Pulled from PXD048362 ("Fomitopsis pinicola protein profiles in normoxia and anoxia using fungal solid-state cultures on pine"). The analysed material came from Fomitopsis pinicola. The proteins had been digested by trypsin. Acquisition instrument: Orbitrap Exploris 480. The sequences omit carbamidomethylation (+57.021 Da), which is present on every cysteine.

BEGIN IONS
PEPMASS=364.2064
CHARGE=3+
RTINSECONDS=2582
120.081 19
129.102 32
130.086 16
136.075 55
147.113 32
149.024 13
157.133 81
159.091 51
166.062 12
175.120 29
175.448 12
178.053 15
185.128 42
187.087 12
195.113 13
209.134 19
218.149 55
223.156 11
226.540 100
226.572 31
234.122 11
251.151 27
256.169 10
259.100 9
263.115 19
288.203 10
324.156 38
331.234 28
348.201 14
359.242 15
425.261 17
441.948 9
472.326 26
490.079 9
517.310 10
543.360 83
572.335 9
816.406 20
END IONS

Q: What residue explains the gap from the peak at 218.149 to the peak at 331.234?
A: With a residue mass of 113.084, leucine or isoleucine (L/I) matches the gap of 113.085.

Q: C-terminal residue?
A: K = lysine.

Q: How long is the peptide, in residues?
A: The peptide is 9 residues long.

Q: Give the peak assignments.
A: {"y1-H2O": 129.102, "y1-NH3": 130.086, "y1": 147.113, "W immonium": 159.091, "y2": 218.149, "a2": 223.156, "b2": 251.151, "internal-PPE": 324.156, "y3": 331.234, "b3": 348.201, "y4": 517.310}

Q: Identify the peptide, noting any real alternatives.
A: LHPPEWLAK
Confidence in the match: high

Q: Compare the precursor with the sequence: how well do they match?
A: The m/z calculates to 364.2063, so the error is +0.2 ppm.

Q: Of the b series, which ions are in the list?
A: b2 and b3.

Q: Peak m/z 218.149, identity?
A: The peak at m/z 218.149 is the ion y2, which here means the last 2 residues (AK), charge 1+.